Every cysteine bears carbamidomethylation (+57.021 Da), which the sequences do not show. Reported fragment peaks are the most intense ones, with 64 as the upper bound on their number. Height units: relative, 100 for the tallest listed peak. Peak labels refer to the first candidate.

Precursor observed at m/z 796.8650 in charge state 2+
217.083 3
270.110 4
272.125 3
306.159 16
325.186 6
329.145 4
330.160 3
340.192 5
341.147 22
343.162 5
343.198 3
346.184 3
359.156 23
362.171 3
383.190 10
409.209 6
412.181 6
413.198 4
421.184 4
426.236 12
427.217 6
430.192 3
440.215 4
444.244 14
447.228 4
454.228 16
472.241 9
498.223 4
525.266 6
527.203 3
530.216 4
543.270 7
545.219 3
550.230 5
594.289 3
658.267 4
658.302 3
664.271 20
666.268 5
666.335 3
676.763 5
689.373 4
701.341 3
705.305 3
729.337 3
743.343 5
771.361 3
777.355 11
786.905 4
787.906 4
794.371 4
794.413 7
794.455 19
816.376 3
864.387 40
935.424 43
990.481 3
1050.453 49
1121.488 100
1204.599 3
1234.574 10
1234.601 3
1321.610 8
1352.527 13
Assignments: 217.08 is ES internal | 272.13 is b3 | 306.16 is y2 | 341.15 is b4-H2O | 359.16 is b4 | 421.18 is y3 | 444.24 is a5 | 454.23 is b5-H2O | 472.24 is b5 | 525.27 is b6-H2O | 543.27 is b6 | 550.23 is y4 | 658.30 is b7 | 664.27 is y5 | 701.34 is a8 | 729.34 is b8 | 777.36 is y6 | 816.38 is b9 | 864.39 is y7 | 935.42 is y8 | 1050.45 is y9 | 1121.49 is y10 | 1234.57 is y11 | 1321.61 is y12
Top hit: AAESIADASINEDMR 99%
PTMs: none; Molecular formula: C63H105N19O27S; Calculated monoisotopic mass: 1591.7148 Da; Precursor mass error: +0.4 ppm; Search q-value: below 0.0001; Residues the ladder does not order: A1-E3, M14-R15

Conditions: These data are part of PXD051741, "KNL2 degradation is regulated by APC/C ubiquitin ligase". This one is from Arabidopsis thaliana. The study asks how the kinetochore protein KNL2 is degraded in Arabidopsis and tests the role of the APC/C ubiquitin ligase. Tagged KNL2 was affinity-purified from Arabidopsis suspension cells, and the co-purified proteins were identified by gel-based LC-MS/MS to find interaction partners, including ubiquitin-pathway proteins. Experimental condition: extract: IgG bead affinity purification, in-gel tryptic digest. The digest was prepared with trypsin. Instrument | maXis.